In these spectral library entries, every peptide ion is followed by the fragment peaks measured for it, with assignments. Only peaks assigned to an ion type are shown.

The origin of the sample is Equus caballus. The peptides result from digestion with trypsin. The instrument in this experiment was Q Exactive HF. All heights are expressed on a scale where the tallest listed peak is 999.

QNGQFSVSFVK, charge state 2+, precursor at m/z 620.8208
283.1040 999 b3-NH3+
147.1129 767 y1+
480.2817 691 y4+
666.3818 680 y6+
226.0825 645 b2-NH3+
813.4499 556 y7+
130.0864 548 y1-NH3+
246.1813 548 y2+
282.1196 412 b3-H2O+
300.1306 358 b3+
393.2506 300 y3+
186.0875 296 int GQ
235.1079 286 int FS
579.3506 270 y5+
207.1129 232 int FS-CO
830.3834 196 b8-H2O+
225.0984 192 b2-H2O+
411.1625 191 b4-NH3+
998.5269 182 y9+
256.1295 176 int SVS-H2O
316.1660 171 int FSV-H2O
172.0719 156 int NG
334.1756 154 int FSV
187.1080 145 int SV
159.1132 127 int SV-CO
243.1093 127 b2+
977.4461 116 b9-H2O+
228.1708 107 y2-H2O+
644.2817 64 b6-H2O+
274.1400 61 int SVS
421.2073 60 int FSVS
924.4778 58 y8-NH3+
557.2462 51 b5-H2O+
981.5049 50 y9-NH3+
558.2297 46 b5-NH3+
410.1781 43 b4-H2O+
1112.5717 42 y10+
Reliability: 99%

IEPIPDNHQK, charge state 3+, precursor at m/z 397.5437
215.1393 999 a2+
738.3528 728 y6+
257.1606 303 y2-H2O+
243.1339 279 b2+
464.1893 270 int PDNH
147.1128 216 y1+
412.2291 216 y3+
720.3416 207 y6-H2O+
258.1452 102 y2-NH3+
275.1717 91 y2+
721.3330 86 y6-NH3+
641.3003 79 y5+
369.6830 76 y6++
327.1289 76 int PDN
509.2444 66 y4-NH3+
130.0867 57 y1-NH3+
367.1365 50 int DNH
Reliability: 98%